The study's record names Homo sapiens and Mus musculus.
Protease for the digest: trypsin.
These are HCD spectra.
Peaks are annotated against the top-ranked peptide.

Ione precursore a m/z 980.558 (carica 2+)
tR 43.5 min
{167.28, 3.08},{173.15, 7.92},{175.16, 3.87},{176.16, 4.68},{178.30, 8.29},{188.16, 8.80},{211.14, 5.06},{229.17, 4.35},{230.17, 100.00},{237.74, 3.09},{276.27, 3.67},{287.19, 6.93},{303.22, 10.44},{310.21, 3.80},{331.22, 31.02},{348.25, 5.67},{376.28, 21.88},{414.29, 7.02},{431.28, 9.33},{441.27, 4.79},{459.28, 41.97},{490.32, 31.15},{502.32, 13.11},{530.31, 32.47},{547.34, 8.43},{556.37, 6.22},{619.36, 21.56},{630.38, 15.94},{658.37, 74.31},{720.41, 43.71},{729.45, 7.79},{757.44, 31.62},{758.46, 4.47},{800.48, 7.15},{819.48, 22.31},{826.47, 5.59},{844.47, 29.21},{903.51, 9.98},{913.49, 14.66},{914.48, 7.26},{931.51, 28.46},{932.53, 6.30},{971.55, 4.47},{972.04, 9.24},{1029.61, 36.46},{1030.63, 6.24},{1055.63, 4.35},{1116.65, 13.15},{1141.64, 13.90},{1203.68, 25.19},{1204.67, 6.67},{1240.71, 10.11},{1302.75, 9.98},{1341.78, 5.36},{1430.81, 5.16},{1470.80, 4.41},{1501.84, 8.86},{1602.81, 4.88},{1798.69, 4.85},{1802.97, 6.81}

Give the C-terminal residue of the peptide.
It is lysine (K).

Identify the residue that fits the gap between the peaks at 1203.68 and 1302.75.
The two peaks differ by 99.07; this matches valine (V), residue mass 99.07.

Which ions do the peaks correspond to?
internal-PI = 211.14; whole tag = 230.17; a1 = 303.22; internal-PIV = 310.21; b1 = 331.22; y1 = 376.28; a2 = 431.28; b2-H2O = 441.27; b2 = 459.28; y2 = 490.32; a3 = 502.32; b3 = 530.31; y3 = 619.36; a4 = 630.38; b4 = 658.37; y4 = 720.41; a5 = 729.45; b5 = 757.44; y5 = 819.48; b6-H2O = 826.47; b6 = 844.47; a7 = 903.51; b7-H2O = 913.49; b7-NH3 = 914.48; b7 = 931.51; precursor-H2O^2 = 971.55; precursor-NH3^2 = 972.04; y7 = 1029.61; y8 = 1116.65; b9 = 1141.64; y9 = 1203.68; b10 = 1240.71; y10 = 1302.75; y11 = 1430.81; b12 = 1470.80; y12 = 1501.84

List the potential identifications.
#1 [TMT6plex]-TQAQVSSPIVTENK[TMT6plex] - 99%

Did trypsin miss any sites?
There are none.

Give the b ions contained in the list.
b1, b2, b3, b4, b5, b6, b7, b9, b10 and b12.

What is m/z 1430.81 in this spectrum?
Peak at m/z 1430.81, assigned y11: the last 11 residues (QVSSPIVTENK), charge 1+.

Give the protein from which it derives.
Rho GTPase-activating protein 32 (Arhgap32, Q811P8, Mus musculus), residues 607 to 620.